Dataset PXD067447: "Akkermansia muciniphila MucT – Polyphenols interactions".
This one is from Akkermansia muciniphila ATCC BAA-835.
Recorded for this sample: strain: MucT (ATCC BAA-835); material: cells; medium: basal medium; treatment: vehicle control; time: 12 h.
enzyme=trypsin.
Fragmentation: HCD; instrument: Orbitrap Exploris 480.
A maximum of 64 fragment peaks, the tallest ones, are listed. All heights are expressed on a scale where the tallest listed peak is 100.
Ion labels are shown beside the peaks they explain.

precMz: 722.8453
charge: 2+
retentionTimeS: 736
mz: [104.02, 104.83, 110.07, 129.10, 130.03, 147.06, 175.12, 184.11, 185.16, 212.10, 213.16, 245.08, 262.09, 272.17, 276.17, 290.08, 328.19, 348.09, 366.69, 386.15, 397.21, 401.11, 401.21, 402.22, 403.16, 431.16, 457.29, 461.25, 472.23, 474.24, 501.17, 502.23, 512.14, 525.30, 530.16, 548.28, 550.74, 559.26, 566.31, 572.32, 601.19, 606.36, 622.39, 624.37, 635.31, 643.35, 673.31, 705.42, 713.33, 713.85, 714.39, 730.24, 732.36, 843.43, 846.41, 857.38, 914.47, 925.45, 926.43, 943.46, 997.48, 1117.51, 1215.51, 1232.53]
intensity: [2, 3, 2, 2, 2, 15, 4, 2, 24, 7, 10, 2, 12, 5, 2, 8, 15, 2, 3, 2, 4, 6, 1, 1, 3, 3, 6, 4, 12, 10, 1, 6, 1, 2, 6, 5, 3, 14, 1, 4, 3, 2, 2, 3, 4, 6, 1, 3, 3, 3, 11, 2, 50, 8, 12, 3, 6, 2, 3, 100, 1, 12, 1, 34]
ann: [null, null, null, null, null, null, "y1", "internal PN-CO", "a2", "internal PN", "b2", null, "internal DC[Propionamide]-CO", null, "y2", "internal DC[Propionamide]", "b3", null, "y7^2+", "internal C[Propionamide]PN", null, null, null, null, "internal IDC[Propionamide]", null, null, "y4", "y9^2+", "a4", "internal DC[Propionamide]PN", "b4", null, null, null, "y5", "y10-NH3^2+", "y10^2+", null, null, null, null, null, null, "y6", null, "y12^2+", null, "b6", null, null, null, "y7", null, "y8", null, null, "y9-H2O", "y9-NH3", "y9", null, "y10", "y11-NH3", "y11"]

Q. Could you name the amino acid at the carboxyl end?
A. Arginine (R)

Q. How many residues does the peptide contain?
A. Residues: 13.

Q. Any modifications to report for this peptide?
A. Yes, it bears propionamide on C4.

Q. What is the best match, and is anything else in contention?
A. VIDC[Propionamide]PNPSSGQTR
Confidence: 90%

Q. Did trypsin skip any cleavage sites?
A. No missed cleavages.

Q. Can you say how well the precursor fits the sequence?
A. m/z (calc) = 722.8461; error = -1.1 ppm.

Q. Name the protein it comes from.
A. Flotillin-like protein FloA (floA, B2UQ16), residues 146 to 158.